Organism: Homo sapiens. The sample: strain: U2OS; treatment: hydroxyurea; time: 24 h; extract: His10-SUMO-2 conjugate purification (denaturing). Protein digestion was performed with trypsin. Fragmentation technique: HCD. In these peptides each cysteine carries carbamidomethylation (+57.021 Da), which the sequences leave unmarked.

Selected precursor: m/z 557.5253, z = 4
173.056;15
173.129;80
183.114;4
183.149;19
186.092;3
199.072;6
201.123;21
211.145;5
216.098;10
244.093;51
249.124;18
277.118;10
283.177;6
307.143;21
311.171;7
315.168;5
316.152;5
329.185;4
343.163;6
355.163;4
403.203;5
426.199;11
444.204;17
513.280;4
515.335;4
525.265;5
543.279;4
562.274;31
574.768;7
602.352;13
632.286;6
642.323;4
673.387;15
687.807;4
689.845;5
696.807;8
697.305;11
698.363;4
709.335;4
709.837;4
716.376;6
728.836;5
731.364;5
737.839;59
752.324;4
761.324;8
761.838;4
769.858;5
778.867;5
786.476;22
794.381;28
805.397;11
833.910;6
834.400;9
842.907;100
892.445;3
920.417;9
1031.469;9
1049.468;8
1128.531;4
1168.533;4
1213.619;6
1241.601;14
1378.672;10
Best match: SLN[+0.9840]GAVPLGSNAREESSIHCK
Chance of being right: 99%
Modified residues: deamidation on N3
Explained intensity: 62%
Cleavages seen: 8 of 20
From protein: Activity-dependent neuroprotector homeobox protein (ADNP, Q9H2P0)
Observed mass: 2226.072 Da
Order taken from the database: S1-L2, G4-V6, S10-I18, C20-K21
Fragment annotation: 307.143 y2, 709.335 y12^2+, 737.839 y13^2+, 794.381 y14^2+, 842.907 y15^2+, 562.274 y15^3+, 201.123 b2, 316.152 b3, 543.279 b6, 892.445 b18^2+, 728.836 y13-18^2+, 833.910 y15-18^2+, 834.400 y15-17^2+, 183.114 b2-18, 355.163 b4-18, 426.199 b5-18, 525.265 b6-18, 173.129 a2, 173.056 int N[+0.9840]G, 183.149 int PL-28, 211.145 int PL, 244.093 int N[+0.9840]GA, 343.163 int N[+0.9840]GAV, 709.837 y12^2+ M+1